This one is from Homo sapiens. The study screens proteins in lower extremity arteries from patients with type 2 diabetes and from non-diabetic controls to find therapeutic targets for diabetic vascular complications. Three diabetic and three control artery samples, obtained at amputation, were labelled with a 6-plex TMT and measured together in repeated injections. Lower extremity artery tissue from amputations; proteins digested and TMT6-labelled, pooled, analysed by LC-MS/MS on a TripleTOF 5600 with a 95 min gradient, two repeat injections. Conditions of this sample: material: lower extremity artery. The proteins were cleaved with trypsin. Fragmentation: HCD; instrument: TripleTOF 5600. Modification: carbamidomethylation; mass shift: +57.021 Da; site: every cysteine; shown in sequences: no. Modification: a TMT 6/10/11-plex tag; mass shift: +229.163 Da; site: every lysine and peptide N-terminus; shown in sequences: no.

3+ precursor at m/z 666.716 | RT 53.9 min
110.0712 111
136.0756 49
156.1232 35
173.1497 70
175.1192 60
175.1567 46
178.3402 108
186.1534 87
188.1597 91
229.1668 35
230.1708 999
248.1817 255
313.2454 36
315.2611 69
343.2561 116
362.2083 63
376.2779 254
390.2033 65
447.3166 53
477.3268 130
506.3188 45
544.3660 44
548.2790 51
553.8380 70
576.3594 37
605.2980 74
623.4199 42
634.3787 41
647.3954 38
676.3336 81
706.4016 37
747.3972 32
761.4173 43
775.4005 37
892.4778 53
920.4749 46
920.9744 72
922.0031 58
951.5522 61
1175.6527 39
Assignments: 376.2779 y1, 477.3268 y2, 706.4016 y4, 892.4778 y5, 343.2561 b1, 506.3188 b2, 634.3787 b3, 553.8380 b5 2+, 761.4173 b8 2+, 315.2611 a1, 136.0756 immonium Y, 230.1708 tag ion
Candidate: LYQKDWNDTK
Certainty: 99%
Modified residues: only the fixed ones | Bonds covered: 7 of 9 | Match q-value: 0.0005